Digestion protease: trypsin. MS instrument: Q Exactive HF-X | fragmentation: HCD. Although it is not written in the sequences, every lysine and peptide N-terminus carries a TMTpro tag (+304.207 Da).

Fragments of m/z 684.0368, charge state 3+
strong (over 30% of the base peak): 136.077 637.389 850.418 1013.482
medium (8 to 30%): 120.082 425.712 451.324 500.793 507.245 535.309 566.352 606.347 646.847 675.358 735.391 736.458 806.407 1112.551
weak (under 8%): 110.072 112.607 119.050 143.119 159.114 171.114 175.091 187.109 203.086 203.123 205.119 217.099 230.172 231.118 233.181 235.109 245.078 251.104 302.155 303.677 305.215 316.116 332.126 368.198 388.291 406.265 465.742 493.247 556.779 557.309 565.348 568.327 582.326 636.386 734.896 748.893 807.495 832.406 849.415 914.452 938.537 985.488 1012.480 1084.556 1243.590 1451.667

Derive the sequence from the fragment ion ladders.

Precursor: m/z 684.0368; charge: 3+; neutral mass: 2049.089 Da.

y ions, from the C-terminus, starting at water plus a proton (19.018):
y1 451.324: +432.306 = K(+304.21)
y2 566.352: +115.028 = D
y3 637.389: +71.037 = A
y4 736.458: +99.069 = V
y5 807.495: +71.037 = A
y6 938.537: +131.042 = M
How far from the last y ion to MH+? 1111.56 = a gap, not read here

b-ion ladder, read starting at the N-terminus, from a single proton (1.007):
b1 406.265: +405.258 = T with the terminal +304.21
b2 535.309: +129.044 = E
b3 606.347: +71.038 = A
b4 735.391: +129.044 = E
b5 850.418: +115.027 = D
b6 1013.482: +163.064 = Y
b7 1112.551: +99.069 = V
b8 1243.590: +131.039 = M

Match: TEAEDYVMAVADK, calculated mass 2049.059 Da.

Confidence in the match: high, 99%
Labelled peaks:
451.324 → y(1)
566.352 → y(2)
637.389 → y(3)
736.458 → y(4)
807.495 → y(5)
938.537 → y(6)
406.265 → b(1)
535.309 → b(2)
606.347 → b(3)
735.391 → b(4)
850.418 → b(5)
1013.482 → b(6)
1112.551 → b(7)
1243.590 → b(8)
832.406 → b(5)-H2O
985.488 → a(6)
1084.556 → a(7)
143.119 → internal AV-CO
171.114 → internal AV
175.091 → internal MA-CO
203.086 → internal MA
203.123 → internal VM-CO
231.118 → internal VM
245.078 → internal ED
302.155 → internal VMA
316.116 → internal AED
136.077 → Y immonium
305.215 → cleaved tag